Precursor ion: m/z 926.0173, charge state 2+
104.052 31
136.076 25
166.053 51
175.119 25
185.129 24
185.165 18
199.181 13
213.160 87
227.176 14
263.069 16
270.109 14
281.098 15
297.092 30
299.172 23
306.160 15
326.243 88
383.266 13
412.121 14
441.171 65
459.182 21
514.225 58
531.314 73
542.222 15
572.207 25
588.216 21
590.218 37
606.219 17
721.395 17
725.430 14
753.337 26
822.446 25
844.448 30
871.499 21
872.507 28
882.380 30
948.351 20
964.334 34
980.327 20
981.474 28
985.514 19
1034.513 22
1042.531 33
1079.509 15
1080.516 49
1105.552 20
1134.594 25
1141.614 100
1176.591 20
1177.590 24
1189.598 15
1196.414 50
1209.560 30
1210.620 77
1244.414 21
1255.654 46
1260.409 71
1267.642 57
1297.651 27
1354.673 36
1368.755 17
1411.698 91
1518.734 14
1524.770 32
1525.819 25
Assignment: VLIIGSGPAGYTAAVYAAR picked at isotope +1
Reliability: good
Modifications: none
Elemental formula: C85H136N22O24
Calculated monoisotopic mass: 1849.0098 Da
Precursor neutral mass: 1850.020 Da (M+1 peak)
Stretches of unproven order: V1-L2, P8-A9, A13-A18
Assigned peaks:
104.052 31 ?
136.076 25 Y immonium
166.053 51 ?
175.119 25 y1
185.129 24 ?
185.165 18 a2
199.181 13 ?
213.160 87 b2
227.176 14 ?
263.069 16 ?
270.109 14 ?
281.098 15 ?
297.092 30 ?
299.172 23 ?
306.160 15 ?
326.243 88 b3
383.266 13 ?
412.121 14 ?
441.171 65 ?
459.182 21 ?
514.225 58 ?
531.314 73 ?
542.222 15 ?
572.207 25 ?
588.216 21 ?
590.218 37 ?
606.219 17 ?
721.395 17 y7
725.430 14 ?
753.337 26 ?
822.446 25 y8
844.448 30 ?
871.499 21 ?
872.507 28 ?
882.380 30 ?
948.351 20 ?
964.334 34 ?
980.327 20 ?
981.474 28 ?
985.514 19 y9
1034.513 22 ?
1042.531 33 y10
1079.509 15 ?
1080.516 49 ?
1105.552 20 ?
1134.594 25 ?
1141.614 100 ?
1176.591 20 ?
1177.590 24 ?
1189.598 15 ?
1196.414 50 ?
1209.560 30 ?
1210.620 77 y12
1244.414 21 ?
1255.654 46 ?
1260.409 71 ?
1267.642 57 y13
1297.651 27 ?
1354.673 36 y14
1368.755 17 ?
1411.698 91 y15
1518.734 14 ?
1524.770 32 y16
1525.819 25 ?

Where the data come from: Protease for the digest: trypsin. Fragmentation: HCD; instrument: Orbitrap Exploris 480.